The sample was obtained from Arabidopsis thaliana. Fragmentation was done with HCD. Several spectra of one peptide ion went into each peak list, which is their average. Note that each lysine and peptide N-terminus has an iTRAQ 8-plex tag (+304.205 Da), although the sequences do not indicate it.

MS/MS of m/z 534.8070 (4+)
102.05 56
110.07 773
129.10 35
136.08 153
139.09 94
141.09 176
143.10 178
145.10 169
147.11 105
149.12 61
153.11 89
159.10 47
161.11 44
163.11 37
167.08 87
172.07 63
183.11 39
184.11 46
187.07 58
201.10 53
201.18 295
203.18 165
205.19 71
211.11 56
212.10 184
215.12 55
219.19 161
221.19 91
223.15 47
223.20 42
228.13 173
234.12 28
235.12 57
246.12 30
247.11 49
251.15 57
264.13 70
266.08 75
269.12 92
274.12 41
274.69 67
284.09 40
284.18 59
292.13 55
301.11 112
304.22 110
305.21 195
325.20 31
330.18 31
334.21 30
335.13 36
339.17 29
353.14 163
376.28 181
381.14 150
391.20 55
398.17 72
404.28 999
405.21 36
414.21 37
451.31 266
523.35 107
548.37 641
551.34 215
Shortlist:
* VFPNGEVQYLHPK, 90%
PTMs: only the fixed ones; Share of listed intensity explained: 61%; Bonds covered: 4 of 12; Order taken from the database: P3-H11
Peak labels: y1 (451.31), y2 (548.37), y2^2 (274.69), b1 (404.28), b2 (551.34), a1 (376.28), a2 (523.35), int(NG) (172.07), int(PN-28) (184.11), int(GE) (187.07), int(PN) (212.10), int(LH-28) (223.15), int(VQ) (228.13), int(HP) (235.12), int(LH) (251.15), int(QY-28) (264.13), int(PNG) (269.12), int(QY) (292.13), int(NGE) (301.11), int(VQY) (391.20), int(PNGE) (398.17), int(QYL) (405.21), int(YLH) (414.21), Imm-E (102.05), Imm-H (110.07), Imm-Y (136.08), cleaved tag (305.21)